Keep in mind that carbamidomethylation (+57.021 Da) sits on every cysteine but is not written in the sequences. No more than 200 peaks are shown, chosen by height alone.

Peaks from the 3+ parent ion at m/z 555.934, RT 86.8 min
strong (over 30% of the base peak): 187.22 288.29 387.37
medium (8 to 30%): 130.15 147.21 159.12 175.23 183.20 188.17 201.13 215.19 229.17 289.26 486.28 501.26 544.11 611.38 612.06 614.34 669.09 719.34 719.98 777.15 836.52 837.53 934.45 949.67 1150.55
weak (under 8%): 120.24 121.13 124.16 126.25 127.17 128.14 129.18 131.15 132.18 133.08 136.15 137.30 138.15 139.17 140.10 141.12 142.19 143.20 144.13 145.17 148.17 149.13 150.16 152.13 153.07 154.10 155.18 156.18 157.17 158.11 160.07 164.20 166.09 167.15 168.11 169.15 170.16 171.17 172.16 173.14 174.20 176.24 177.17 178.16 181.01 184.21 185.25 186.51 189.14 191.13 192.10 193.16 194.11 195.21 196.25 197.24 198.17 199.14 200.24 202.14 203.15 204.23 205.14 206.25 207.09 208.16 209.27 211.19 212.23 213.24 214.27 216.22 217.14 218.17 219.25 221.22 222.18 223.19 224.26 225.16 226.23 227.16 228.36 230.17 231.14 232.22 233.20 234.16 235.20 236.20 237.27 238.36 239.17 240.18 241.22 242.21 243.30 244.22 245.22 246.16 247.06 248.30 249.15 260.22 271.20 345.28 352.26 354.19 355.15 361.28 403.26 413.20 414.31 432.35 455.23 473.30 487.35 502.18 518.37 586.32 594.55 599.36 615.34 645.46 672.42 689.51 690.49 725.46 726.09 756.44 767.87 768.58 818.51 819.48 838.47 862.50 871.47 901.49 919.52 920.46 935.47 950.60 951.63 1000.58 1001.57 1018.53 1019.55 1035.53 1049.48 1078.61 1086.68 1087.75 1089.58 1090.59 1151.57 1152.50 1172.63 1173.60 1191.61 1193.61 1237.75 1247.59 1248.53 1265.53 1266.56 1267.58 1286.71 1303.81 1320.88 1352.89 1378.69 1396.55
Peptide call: LDTDWFDVRDDLR
Chance of being right: 99%
Modifications: none
Formula: C73H108N20O25
Intensity explained: 32%
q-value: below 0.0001
Protein: UDP-galactopyranose mutase (glf, I7GAR6)
Species: Mycolicibacterium smegmatis
Peak identities:
Imm-F 120.24
y1-H2O+ 157.17
Imm-W 159.12
y1+ 175.23
a2+ 201.13
b2-H2O+ 211.19
b2+ 229.17
y2-NH3+ 271.20
y2+ 288.29
y6++ 387.37
y3+ 403.26
y4-NH3+ 501.26
y4-NH3+ iso1 502.18
y9++ 611.38
y10++ 669.09
y11++ 719.34
y12++ 777.15

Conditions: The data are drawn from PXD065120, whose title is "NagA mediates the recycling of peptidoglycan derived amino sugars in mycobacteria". Source species: Mycolicibacterium smegmatis. Sample details: material: whole cells; medium: Middlebrook 7H9; time: mid-exponential phase (OD600 0.8); genotype: wild type. Digestion of the proteins employed trypsin. Mass spectrometer used: Orbitrap Fusion. MS2 resolution: low (0.5 m/z tolerance).